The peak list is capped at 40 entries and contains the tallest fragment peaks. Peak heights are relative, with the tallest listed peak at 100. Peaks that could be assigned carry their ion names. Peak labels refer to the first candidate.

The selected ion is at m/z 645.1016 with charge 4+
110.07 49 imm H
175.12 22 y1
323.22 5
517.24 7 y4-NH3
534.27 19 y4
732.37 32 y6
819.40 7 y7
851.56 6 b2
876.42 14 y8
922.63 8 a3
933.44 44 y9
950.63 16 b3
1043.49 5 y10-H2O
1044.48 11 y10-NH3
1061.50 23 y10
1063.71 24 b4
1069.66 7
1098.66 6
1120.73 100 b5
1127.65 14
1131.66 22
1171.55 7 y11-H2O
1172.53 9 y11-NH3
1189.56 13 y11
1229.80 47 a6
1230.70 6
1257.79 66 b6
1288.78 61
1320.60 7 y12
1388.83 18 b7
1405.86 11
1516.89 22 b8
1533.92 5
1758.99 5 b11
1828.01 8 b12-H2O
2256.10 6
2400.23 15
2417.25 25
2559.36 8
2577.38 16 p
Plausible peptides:
1) [TMTpro]-K[TMTpro]NVLGHMQQGGSPTPFDR (99%)
PTMs: a TMTpro tag on the N-terminus and a TMTpro tag on K1
Elemental formula: C100[13C]14H183N29[15N]4O32S
Protein: ATP-dependent 6-phosphofructokinase (Pfkm, A0A0G2KBC7)
Location: 727-744
Organism: Rattus norvegicus
Precursor neutral mass: 2576.377 Da
Residues whose order the peaks leave open: K1-N2, P13-T14, P15-D17

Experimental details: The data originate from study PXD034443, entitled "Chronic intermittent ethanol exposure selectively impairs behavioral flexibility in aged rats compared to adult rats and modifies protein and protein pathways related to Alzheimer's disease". Source organism: Rattus norvegicus. Experimental condition: material: hippocampus; time: aged (70 weeks old at start); tmt mix: ethanol gavage and water gavage rats; fraction: 16. Enzymatic digestion was performed using trypsin. Analysis was carried out on Q Exactive HF.